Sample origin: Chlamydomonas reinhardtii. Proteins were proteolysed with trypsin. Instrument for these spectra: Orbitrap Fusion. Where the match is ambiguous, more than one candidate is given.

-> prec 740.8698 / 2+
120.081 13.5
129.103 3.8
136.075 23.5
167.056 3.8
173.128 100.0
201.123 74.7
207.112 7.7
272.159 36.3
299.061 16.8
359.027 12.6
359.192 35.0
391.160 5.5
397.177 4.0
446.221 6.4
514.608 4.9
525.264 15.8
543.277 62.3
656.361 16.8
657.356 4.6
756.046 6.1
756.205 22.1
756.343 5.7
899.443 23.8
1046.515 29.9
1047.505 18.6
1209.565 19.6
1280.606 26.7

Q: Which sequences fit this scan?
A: TVAYFNELPSPDK [very strong]

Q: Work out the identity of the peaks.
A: 173.13 [a2], 201.12 [b2], 543.28 [y5], 272.16 [b3], 359.19 [y3], 1046.52 [y9], 1280.61 [y11], 899.44 [y8], 136.08 [immonium Y], 1209.57 [y10], 656.36 [y6], 525.26 [y5-H2O], 120.08 [immonium F], 446.22 [y4], 391.16 [internal FNE], 129.10 [y1-H2O]

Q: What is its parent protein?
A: NADH:ubiquinone oxidoreductase intermediate-associated protein 30 domain-containing protein (CHLRE_05g244800v5, A0A2K3DSB1), residues 61 to 73.

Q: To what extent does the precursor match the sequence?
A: +0.3 ppm, based on a calculated m/z of 740.8696.